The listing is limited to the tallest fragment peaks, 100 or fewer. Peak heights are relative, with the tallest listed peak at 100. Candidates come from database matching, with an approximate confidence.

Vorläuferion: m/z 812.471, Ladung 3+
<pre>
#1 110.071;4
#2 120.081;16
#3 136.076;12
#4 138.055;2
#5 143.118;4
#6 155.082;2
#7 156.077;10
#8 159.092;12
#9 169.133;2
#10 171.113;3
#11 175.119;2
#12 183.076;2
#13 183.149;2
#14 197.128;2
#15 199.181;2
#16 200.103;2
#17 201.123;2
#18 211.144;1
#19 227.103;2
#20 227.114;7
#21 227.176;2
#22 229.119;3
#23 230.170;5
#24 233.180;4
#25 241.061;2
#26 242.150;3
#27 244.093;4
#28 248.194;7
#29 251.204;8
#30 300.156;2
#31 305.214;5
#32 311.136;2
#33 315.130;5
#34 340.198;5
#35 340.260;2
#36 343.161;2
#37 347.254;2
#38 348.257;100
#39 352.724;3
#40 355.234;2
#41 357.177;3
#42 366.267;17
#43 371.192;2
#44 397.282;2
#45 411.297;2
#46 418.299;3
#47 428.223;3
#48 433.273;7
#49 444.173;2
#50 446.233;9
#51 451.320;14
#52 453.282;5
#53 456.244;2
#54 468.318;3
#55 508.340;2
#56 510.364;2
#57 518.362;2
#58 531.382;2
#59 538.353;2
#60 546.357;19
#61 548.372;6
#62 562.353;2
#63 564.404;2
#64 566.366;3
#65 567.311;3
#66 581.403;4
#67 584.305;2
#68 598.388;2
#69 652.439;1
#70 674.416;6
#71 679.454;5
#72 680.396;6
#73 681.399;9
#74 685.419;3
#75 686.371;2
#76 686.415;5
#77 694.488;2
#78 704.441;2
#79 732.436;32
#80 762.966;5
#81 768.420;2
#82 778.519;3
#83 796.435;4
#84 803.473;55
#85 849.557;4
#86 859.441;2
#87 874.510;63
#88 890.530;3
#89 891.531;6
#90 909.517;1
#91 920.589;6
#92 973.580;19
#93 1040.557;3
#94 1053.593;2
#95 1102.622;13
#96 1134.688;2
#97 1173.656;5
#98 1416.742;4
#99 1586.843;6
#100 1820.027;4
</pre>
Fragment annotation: y1 (156.077), y2 (227.114), y3 (340.198), y4 (453.282), y5 (566.366), y6 (679.454), y7 (778.519), y8 (849.557), y9 (920.589), y11 (1134.688), b1 (433.273), b2 (546.357), b3 (732.436), b4 (803.473), b5 (874.510), b6 (973.580), b7 (1102.622), b8 (1173.656), b10 (1416.742), b12 (1586.843), a2 (518.362), a3 (704.441), internal-AV-CO (143.118), internal-AV (171.113), internal-LL-CO (199.181), internal-AQ (200.103), internal-VE-CO (201.123), internal-LL (227.176), internal-VE (229.119), internal-AAV (242.150), internal-QD (244.093), internal-AVE (300.156), internal-AQD (315.130), internal-LLL (340.260), internal-QDV (343.161), internal-AAVL (355.234), internal-DVAA (357.177), internal-AAVE (371.192), internal-AVLL (397.282), internal-LLLA (411.297), internal-EAQD (444.173), Imm-H (110.071), Imm-W (159.092), whole tag (305.214)
Peptide candidates: {"[+304.2071]-QLWAAVEAQDVAAVLLLLAH": "99%"}
Modifications: a TMTpro tag on the N-terminus | Calculated monoisotopic mass: 2434.3909 Da | Share of listed intensity explained: 52% | Bonds covered: 19 of 19 | Source protein: Arf-GAP with GTPase, ANK repeat and PH domain-containing protein 2 (Agap2, Q8CGU4) | Protein positions: 1051-1070 | Species: Rattus norvegicus | Residues whose order the peaks leave open: none

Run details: Origin (species): Rattus norvegicus. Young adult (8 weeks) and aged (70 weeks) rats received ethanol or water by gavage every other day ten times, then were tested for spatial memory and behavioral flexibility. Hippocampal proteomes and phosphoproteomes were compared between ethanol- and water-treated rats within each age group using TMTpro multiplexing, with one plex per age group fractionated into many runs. The sample: material: hippocampus; time: young adult (8 weeks old at start); tmt mix: ethanol gavage and water gavage rats; fraction: 16. Proteolysis: trypsin. Note that the instrument was Q Exactive HF.